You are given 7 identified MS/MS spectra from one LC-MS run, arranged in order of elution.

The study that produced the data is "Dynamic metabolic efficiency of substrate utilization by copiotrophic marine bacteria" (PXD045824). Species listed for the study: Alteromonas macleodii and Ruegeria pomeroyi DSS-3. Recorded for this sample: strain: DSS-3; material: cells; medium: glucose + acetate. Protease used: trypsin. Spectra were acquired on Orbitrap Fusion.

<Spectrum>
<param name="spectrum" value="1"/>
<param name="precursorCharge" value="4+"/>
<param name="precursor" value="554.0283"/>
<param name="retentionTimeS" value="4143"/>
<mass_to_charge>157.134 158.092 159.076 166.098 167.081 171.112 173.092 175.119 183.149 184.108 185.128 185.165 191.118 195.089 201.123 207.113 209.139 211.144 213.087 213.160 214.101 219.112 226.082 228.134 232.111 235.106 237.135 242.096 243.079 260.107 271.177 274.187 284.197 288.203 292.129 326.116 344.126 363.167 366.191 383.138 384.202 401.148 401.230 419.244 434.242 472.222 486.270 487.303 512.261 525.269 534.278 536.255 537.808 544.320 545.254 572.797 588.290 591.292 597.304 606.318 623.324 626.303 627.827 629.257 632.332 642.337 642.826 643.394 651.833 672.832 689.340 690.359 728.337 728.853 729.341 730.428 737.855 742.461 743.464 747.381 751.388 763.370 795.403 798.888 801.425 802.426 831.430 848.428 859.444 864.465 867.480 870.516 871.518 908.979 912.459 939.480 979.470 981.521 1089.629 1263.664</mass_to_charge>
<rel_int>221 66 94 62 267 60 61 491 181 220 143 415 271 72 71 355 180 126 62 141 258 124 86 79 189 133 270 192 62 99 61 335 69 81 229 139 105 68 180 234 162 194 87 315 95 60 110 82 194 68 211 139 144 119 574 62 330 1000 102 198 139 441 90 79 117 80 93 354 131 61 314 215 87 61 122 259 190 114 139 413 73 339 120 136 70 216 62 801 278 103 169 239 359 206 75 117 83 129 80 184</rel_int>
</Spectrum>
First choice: HVFQNLGDGTYNHSGVQAIR, 99%
Explained peaks: 175.119 y1, 626.303 b5, 643.394 y6, 237.135 b2, 730.428 y7, 512.261 b4, 737.855 y14²⁺, 366.191 b3-H2O, 209.139 a2, 867.480 y8, 384.202 b3, 623.324 y11²⁺, 651.833 y12²⁺, 981.521 y9, 729.341 y14-NH3²⁺, 434.242 y8²⁺, 642.826 y12-H2O²⁺, 487.303 y4, 288.203 y2, 158.092 y1-NH3, 572.797 y10²⁺, 271.177 y2-NH3, 728.853 y14-H2O²⁺

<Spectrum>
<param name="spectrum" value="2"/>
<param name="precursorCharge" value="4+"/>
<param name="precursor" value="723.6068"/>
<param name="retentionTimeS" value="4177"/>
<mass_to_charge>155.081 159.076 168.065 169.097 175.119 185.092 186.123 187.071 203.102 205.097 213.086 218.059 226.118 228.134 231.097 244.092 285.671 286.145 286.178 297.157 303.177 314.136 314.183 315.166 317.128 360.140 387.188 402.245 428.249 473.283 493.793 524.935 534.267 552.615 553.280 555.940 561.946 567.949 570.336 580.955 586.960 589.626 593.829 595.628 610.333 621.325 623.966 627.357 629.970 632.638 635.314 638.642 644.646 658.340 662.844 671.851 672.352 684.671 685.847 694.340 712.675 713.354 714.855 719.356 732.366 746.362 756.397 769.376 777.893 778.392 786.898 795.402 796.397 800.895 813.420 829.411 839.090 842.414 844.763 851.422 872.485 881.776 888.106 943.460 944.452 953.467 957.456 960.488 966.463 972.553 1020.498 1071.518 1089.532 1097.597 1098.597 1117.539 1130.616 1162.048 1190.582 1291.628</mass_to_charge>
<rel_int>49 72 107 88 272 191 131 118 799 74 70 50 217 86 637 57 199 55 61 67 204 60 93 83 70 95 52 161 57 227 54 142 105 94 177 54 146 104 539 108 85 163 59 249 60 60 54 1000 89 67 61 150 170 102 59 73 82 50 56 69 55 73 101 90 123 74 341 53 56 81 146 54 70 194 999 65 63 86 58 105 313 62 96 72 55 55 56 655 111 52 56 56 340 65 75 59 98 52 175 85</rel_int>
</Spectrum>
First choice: TEEGKIYQRPFGGHTTEFGEGPAVQR, 99%
Explained peaks: 627.357 y6, 813.420 y8, 203.102 a2, 960.488 y9, 231.097 b2, 570.336 y5, 756.397 y7, 1089.532 y10, 175.119 y1, 473.283 y4, 226.118 internal GPA, 303.177 y2, 285.671 y5²⁺, 800.895 b14²⁺, 553.280 b9²⁺, 1190.582 y11, 644.646 b17³⁺, 402.245 y3, 186.123 internal GK, 732.366 b13²⁺, 187.071 internal EG, 966.463 b17²⁺, 851.422 b15²⁺, 534.267 b14³⁺, 567.949 b15³⁺, 658.340 b6, 360.140 b3, 314.183 y6²⁺, 719.356 precursor-NH3⁴⁺, 169.097 internal PA, 842.414 b15-H2O²⁺, 228.134 internal VQ, 1291.628 y12, 315.166 internal EGK, 205.097 internal FG, 943.460 y9-NH3, 159.076 internal EG-CO, 213.086 b2-H2O, 796.397 y8-NH3, 297.157 internal EGK-H2O, 610.333 y6-NH3, 1117.539 y20²⁺, 844.763 y23³⁺, 428.249 internal EGKI, 244.092 internal GEG, 957.456 b17-H2O²⁺, 1071.518 y10-H2O, 712.675 b19³⁺, 795.402 y8-H2O, 155.081 internal GP

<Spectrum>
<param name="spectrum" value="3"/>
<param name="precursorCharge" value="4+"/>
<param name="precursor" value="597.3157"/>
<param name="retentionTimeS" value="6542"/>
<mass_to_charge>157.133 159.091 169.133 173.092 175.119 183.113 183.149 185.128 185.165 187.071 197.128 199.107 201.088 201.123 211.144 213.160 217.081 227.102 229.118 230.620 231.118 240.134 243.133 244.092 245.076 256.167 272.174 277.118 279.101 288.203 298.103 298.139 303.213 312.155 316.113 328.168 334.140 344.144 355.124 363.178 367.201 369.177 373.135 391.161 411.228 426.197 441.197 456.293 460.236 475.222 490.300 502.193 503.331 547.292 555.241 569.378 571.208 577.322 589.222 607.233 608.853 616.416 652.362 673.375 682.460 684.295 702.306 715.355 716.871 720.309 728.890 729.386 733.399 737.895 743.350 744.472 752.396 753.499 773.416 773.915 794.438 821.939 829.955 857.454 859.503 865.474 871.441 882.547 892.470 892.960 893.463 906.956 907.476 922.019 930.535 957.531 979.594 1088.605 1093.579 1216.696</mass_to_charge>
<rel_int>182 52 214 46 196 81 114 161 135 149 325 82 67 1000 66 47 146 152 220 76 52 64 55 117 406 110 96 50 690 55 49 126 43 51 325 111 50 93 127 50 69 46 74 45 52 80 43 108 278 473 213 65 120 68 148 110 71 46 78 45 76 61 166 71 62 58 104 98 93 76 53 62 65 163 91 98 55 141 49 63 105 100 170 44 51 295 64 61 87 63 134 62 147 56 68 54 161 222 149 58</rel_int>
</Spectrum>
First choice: DLDEAIAALEEKGTADQLTVKR, 99%
Explained peaks: 201.123 a2, 316.113 internal DEA, 865.474 y16²⁺, 1088.605 y10, 229.118 b2, 175.119 y1, 829.955 y15²⁺, 737.895 y13²⁺, 503.331 y4, 256.167 internal AIA, 794.438 y14²⁺, 744.472 y6, 344.144 b3, 608.853 y11²⁺, 673.375 y12²⁺, 930.535 y8, 729.386 y13-NH3²⁺, 616.416 y5, 1216.696 y11, 922.019 y17²⁺, 957.531 y18²⁺, 728.890 y13-H2O²⁺, 859.503 y7, 298.103 internal DEA-H2O, 577.322 y16³⁺, 303.213 y2
Looks chimeric with: EGGEFSIPVME/2 at m/z 597.77, with 187.071 b2, 244.092 b3, 279.101 y2, 373.135 b4, 475.222 y4, 607.233 b6

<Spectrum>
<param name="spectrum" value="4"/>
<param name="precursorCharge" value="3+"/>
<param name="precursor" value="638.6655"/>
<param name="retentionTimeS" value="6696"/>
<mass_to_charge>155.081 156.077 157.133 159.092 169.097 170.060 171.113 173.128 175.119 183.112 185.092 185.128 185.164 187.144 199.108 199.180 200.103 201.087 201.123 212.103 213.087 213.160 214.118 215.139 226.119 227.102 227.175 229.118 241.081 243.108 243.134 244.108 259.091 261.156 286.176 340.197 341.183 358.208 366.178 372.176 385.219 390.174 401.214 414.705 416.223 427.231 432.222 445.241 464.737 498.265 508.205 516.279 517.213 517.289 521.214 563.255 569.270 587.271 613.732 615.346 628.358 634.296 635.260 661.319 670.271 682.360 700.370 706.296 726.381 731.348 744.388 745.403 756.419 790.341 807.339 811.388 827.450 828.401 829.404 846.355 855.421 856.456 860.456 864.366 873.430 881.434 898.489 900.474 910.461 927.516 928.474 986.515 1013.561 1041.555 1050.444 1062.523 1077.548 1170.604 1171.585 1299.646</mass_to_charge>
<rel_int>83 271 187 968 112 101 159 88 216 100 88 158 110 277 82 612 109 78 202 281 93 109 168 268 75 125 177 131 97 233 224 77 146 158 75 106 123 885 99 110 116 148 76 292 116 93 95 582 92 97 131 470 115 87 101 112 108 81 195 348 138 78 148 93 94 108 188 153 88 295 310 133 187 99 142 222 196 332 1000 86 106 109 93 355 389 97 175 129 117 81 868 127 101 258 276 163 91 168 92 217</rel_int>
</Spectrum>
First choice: ESDRVIEVLEEVASPNK, 99%
Explained peaks: 829.404 b7, 358.208 y3, 928.474 b8, 445.241 y4, 516.279 y5, 873.430 y8, 615.346 y6, 744.388 y7, 1041.555 b9, 811.388 b7-H2O, 1299.646 b11, 214.118 y4-H2O²⁺, 1170.604 b10, 261.156 y2, 900.474 a8, 986.515 y9, 341.183 y3-NH3, 910.461 b8-H2O, 372.176 internal LEE, 569.270 b5-H2O, 855.421 y8-H2O, 340.197 y3-H2O, 1013.561 a9, 498.265 y5-H2O, 427.231 y4-H2O, 464.737 b8²⁺, 726.381 y7-H2O

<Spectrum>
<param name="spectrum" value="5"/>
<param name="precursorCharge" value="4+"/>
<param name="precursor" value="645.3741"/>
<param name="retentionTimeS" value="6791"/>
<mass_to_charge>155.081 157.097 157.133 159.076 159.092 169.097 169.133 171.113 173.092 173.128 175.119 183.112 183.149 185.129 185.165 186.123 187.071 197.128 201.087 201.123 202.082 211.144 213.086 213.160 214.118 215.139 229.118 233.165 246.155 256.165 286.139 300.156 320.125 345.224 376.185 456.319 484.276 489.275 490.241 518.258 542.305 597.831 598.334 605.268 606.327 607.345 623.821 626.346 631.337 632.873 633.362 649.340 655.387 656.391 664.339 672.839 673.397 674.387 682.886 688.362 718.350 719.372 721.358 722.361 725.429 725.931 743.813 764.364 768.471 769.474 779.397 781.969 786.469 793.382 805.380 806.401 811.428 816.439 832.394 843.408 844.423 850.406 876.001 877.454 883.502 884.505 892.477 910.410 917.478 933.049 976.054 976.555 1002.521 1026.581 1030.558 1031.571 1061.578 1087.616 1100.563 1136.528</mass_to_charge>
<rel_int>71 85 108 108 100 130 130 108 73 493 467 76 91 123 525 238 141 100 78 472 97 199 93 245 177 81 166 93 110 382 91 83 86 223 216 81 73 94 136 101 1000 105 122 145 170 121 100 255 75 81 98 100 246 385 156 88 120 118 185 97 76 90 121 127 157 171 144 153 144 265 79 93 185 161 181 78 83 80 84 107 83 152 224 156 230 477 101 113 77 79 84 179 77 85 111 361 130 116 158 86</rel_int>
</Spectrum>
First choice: LVVNTTSLGMIGKPELRVPLDGLR, 90%
Explained peaks: 185.165 a2, 175.119 y1, 213.160 b2, 876.001 y16²⁺, 345.224 y3, 976.555 y18²⁺ M+1, 725.931 y13²⁺ M+1, 725.429 y13²⁺, 781.969 y14²⁺, 1026.581 y19²⁺, 976.054 y18²⁺, 632.873 y11²⁺

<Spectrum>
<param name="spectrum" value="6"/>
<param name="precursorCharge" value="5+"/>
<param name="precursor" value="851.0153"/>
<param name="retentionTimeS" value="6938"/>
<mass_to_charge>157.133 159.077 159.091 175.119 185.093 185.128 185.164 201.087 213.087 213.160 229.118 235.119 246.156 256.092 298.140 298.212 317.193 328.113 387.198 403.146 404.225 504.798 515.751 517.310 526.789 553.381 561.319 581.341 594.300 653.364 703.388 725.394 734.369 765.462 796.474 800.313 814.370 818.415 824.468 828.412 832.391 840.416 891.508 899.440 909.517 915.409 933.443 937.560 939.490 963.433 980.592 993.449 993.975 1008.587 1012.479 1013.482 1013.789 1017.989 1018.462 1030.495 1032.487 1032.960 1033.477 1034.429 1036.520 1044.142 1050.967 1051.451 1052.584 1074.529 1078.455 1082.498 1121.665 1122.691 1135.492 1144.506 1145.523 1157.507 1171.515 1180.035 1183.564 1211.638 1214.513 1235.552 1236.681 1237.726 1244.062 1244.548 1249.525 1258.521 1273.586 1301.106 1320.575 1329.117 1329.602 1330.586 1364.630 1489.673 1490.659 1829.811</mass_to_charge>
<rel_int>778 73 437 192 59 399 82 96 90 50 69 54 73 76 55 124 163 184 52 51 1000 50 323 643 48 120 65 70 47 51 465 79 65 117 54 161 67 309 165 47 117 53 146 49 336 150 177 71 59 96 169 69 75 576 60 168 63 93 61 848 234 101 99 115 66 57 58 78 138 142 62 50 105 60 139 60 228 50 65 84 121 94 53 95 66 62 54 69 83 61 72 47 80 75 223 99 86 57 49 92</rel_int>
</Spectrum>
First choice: AILVRPDGSVLDSAEAGLQASHPHPGWSEQDPDDWLSAAR, 99%
Explained peaks: 404.225 y4, 1030.495 y9, 157.133 a2, 517.310 y5, 1008.587 b10, 703.388 y6, 159.091 immonium W, 185.128 b2, 909.517 b9, 515.751 y9²⁺, 818.415 y7, 1145.523 y10, 175.119 y1, 328.113 internal DPD, 933.443 y8, 980.592 a10, 317.193 y3, 915.409 y16²⁺, 891.508 b9-H2O, 1074.529 b31³⁺, 298.212 b3, 1183.564 b34³⁺, 553.381 b5, 765.462 b7, 1121.665 b11, 201.087 internal AE, 1235.552 y22-NH3²⁺, 1211.638 b24²⁺, 1829.811 y16, 213.087 internal PD, 1364.630 y25²⁺, 1180.035 y21²⁺, 185.164 internal LV-CO, 1329.117 y24²⁺, 159.077 internal SA, 246.156 y2, 1273.586 y11, 229.118 internal LD, 1171.515 y21-NH3²⁺, 1012.479 y9-H2O, 1144.506 y20²⁺, 185.093 internal PD-CO, 1044.142 y29³⁺, 1244.062 y22²⁺, 235.119 internal HP, 387.198 y4-NH3, 403.146 internal DSAE, 653.364 b13-H2O²⁺, 504.798 b10²⁺, 213.160 internal LV

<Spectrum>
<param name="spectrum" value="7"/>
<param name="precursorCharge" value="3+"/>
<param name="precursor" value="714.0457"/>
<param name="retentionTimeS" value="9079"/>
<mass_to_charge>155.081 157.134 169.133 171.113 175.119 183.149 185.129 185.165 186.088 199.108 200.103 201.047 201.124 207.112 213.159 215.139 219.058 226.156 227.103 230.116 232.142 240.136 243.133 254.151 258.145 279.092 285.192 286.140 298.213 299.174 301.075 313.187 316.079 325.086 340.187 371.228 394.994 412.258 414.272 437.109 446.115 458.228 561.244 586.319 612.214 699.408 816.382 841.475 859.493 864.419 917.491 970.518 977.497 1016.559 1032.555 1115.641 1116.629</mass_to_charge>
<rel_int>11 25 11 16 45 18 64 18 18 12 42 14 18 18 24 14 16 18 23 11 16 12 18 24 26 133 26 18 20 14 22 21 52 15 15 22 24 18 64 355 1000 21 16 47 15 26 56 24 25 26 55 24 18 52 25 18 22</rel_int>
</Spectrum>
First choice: M(ox)SEPLEIVAAIEAALGDGPLK, 90%
Explained peaks: 414.272 y4, 816.382 b7, 586.319 y6, 699.408 y7, 841.475 y9, 970.518 y10